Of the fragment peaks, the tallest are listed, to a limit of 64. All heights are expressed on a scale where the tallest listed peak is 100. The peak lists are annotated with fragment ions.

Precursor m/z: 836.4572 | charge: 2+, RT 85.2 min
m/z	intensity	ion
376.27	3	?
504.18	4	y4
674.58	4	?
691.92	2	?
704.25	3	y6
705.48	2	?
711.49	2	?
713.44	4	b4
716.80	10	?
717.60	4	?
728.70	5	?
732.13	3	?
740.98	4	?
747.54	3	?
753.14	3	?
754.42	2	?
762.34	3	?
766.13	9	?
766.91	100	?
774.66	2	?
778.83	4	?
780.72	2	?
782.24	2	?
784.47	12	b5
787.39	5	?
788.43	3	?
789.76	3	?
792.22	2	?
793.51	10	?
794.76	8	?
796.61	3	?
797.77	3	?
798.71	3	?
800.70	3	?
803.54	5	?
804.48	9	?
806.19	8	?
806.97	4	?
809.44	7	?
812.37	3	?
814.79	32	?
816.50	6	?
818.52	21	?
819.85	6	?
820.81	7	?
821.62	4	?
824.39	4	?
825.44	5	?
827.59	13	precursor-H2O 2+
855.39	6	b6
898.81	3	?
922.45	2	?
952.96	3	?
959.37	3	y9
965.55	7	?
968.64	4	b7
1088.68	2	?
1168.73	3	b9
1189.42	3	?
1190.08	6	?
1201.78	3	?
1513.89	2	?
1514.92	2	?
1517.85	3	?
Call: [+229.1629]-AK[+42.0106]LEAAIAEAEER (0.90)
Error: -2.6 ppm; Cleavages seen: 5 of 12; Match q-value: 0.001

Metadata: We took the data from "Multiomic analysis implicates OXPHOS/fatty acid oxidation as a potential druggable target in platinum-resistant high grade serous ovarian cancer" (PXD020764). Sample organism: Homo sapiens. Recorded for this sample: material: cells; health: high grade serous ovarian cancer; extract: acetyl-lysine peptide enrichment (acetylome); multiplexed conditions: cell line pairs (platinum-sensitive and resistant), carboplatin 8 h, 24 h or vehicle, plus bridge channel. Proteins were cut into peptides with trypsin. Instrument and fragmentation method: Orbitrap Fusion, CID. Low-resolution MS/MS; allow 0.5 m/z on fragment masses.